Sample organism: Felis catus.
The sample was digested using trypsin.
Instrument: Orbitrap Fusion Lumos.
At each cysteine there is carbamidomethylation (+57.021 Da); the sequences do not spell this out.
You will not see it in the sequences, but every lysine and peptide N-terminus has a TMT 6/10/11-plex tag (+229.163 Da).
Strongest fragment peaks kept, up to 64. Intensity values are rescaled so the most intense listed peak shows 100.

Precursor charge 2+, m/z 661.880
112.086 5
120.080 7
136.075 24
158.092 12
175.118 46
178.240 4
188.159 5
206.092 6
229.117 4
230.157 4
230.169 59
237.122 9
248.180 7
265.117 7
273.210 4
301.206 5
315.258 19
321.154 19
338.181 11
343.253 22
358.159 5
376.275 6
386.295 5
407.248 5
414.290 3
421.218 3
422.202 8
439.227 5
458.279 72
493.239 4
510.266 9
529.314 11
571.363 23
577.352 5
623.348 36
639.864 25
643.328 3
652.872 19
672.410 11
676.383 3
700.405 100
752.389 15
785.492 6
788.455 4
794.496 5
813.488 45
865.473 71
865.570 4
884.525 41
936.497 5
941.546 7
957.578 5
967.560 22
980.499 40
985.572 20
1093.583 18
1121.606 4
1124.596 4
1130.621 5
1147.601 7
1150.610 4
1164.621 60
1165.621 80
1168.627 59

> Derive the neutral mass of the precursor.
1321.745 Da = 2 × (m/z − 1.00728).

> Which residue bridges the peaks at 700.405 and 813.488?
Between the peaks lies a gap of 113.083, matching leucine or isoleucine (L/I), for which the residue mass is 113.084.

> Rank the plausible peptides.
LDIEIATYR
Confidence: 0.98

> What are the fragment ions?
700.405 (b4), 458.279 (b2), 865.473 (y7), 230.169 (whole tag), 175.118 (y1), 813.488 (b5), 884.525 (b6), 980.499 (y8), 623.348 (y5), 136.075 (immonium Y), 571.363 (b3), 967.560 (b7-H2O), 343.253 (b1), 985.572 (b7), 652.872 (prec-H2O++), 321.154 (y2-NH3), 315.258 (a1), 752.389 (y6), 158.092 (y1-NH3), 338.181 (y2), 672.410 (a4), 237.122 (internal TY-CO), 510.266 (y4), 422.202 (y3-NH3), 265.117 (internal TY), 785.492 (a5), 957.578 (a7), 1130.621 (b8-H2O), 439.227 (y3), 358.159 (internal DIE), 112.086 (immonium R-NH3), 493.239 (y4-NH3), 229.117 (internal DI), 421.218 (y3-H2O)